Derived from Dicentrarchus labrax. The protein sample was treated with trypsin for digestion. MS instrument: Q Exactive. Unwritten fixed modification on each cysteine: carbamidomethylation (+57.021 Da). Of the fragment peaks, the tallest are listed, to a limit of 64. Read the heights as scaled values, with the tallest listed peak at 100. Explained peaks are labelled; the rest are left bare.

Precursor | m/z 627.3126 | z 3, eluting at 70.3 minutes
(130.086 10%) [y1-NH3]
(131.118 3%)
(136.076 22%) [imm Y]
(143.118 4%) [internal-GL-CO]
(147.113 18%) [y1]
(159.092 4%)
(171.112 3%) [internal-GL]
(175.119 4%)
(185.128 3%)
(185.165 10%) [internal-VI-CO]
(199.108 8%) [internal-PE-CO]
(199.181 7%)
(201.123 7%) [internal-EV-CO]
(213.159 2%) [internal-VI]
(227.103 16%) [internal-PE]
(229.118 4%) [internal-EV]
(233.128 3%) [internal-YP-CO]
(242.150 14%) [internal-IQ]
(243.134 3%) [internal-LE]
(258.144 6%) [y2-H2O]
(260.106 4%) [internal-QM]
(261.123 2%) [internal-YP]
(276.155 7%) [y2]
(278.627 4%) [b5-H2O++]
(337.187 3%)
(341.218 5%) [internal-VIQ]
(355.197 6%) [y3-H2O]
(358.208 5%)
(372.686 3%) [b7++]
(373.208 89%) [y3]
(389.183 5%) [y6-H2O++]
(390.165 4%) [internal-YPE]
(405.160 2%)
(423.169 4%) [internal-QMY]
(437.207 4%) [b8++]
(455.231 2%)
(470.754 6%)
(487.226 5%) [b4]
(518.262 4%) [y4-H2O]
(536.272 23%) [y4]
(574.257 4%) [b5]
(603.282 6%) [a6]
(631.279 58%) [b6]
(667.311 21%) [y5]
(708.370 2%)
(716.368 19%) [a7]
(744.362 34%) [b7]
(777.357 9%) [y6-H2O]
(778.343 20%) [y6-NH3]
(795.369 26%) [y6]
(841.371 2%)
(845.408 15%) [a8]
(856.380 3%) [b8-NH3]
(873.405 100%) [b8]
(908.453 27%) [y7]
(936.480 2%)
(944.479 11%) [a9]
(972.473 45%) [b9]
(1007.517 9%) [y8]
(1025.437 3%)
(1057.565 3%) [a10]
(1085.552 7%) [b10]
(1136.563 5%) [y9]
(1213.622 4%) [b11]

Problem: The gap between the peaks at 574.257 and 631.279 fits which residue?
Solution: Taking the difference yields 57.022, in agreement with glycine (G), residue mass 57.021.

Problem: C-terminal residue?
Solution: That is lysine (K).

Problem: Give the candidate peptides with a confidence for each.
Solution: {"RSNESGLEVIQMYPEK": "99%"}

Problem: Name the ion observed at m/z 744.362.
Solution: The ion b7 accounts for m/z 744.362: the first 7 residues (RSNESGL), charge 1+.

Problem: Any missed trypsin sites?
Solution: The number of missed sites is 1: after R1.

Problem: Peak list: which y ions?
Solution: y1, y2, y3, y4, y5, y6, y7, y8 and y9.

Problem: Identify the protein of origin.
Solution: Apoptosis-inducing factor 1, mitochondrial (aifm1, A0A8C4I295), residues 482 to 497.